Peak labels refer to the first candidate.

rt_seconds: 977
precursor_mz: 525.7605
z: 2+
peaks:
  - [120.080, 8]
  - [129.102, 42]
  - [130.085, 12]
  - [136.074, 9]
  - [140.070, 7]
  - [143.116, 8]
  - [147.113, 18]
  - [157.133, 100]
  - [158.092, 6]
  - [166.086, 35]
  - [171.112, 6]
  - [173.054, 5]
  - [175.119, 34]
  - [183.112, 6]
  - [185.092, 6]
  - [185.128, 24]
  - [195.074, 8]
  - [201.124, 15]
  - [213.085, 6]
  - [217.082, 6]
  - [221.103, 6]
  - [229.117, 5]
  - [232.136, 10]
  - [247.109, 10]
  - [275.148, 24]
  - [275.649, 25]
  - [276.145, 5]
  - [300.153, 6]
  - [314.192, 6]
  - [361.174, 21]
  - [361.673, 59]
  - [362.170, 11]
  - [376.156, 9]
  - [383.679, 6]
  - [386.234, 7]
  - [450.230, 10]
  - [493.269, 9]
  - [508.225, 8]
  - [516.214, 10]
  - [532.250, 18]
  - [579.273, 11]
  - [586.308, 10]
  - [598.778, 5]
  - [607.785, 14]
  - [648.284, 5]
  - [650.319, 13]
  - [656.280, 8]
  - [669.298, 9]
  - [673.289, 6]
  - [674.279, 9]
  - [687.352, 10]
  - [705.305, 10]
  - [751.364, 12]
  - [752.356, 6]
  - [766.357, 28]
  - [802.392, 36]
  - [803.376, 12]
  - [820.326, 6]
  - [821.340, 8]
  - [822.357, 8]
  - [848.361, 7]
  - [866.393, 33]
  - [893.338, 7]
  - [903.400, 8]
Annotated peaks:
157.133 a2
129.102 y1-H2O
802.392 y8-CH4SO
866.393 y8
185.128 b2
147.113 y1
650.319 y6
751.364 y7
130.085 y1-NH3
579.273 y5
450.230 y4
300.153 b3
Match: AIDTAEGM[Oxidation]VK (99%)
Mods: oxidation on M8 | Elemental formula: C43H75N11O17S | Theoretical neutral mass: 1049.5063 Da | Precursor mass error: +0.1 ppm | Explained intensity: 35% | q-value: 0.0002

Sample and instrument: Taxon: Arabidopsis thaliana. The enzyme used for digestion was trypsin. Fragmentation: HCD; instrument: Orbitrap Exploris 480.